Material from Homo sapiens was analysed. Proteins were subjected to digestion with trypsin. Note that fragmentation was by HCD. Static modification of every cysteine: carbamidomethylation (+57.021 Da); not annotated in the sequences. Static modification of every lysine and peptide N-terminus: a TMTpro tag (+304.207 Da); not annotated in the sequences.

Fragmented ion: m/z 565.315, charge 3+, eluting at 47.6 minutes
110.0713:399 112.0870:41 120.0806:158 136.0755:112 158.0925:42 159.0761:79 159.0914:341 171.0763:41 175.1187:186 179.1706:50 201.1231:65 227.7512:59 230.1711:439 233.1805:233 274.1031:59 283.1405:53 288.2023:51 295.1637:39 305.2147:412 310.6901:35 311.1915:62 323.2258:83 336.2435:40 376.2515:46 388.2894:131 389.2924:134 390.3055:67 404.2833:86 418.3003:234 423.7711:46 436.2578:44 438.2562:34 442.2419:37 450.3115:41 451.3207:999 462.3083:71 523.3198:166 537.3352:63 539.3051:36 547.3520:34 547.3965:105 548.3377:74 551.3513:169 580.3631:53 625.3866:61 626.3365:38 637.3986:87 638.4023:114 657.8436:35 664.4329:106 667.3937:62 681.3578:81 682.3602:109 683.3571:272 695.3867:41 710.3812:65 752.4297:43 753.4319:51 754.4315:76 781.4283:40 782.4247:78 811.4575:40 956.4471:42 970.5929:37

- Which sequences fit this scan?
  VFLM[Oxidation]SESEK
Assignment confidence: very strong, 99%
Competing matches: -

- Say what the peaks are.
  451.3207 y1, 580.3631 y2, 667.3937 y3, 442.2419 y5^2, 404.2833 b1, 551.3513 b2, 664.4329 b3, 120.0806 immonium F, 305.2147 cleaved tag

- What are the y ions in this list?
  y1, y2, y3 and y5.

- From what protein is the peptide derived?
  Probable ATP-dependent RNA helicase DDX23 (DDX23, Q9BUQ8), residues 643 to 651.